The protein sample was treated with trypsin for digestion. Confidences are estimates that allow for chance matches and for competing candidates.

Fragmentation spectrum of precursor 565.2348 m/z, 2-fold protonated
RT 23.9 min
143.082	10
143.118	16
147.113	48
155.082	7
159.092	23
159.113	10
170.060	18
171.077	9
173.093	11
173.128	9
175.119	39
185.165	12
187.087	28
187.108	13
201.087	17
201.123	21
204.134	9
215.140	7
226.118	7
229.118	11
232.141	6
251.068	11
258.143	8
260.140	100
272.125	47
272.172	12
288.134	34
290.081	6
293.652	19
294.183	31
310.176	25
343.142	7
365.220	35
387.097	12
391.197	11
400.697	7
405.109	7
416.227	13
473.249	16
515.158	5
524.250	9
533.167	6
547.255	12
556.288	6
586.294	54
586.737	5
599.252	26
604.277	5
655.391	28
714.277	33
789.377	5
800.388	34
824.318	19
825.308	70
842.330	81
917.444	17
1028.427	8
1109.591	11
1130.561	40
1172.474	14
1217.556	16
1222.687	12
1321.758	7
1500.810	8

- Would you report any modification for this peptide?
  Yes: carbamidomethylation on C5.

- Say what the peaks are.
  y1+ +K	147.11
y2+ +Y	310.18
y4+ +C(cam)E	599.25
y5+ +D	714.28
y6+ +Q	842.33
b2+ +TW	288.13
y6-H2O+	824.32
y6-NH3+	825.31
a2+	260.14
int DC(cam)E-H2O	387.10
int DC(cam)E	405.11
int QDC(cam)E	533.17
immonium W	159.09

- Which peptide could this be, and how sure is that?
  TWQDC(cam)EYK 0.99

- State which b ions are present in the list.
  b2.

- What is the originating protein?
  Kininogen-1 (KNG1, P01042), residues 90 to 97.

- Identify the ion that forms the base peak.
  The ion a2+ accounts for m/z 260.140: the first 2 residues (TW), charge 1+, minus CO.

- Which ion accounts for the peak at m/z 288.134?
  Ion b2+ is the peak at m/z 288.134: the first 2 residues (TW), charge 1+.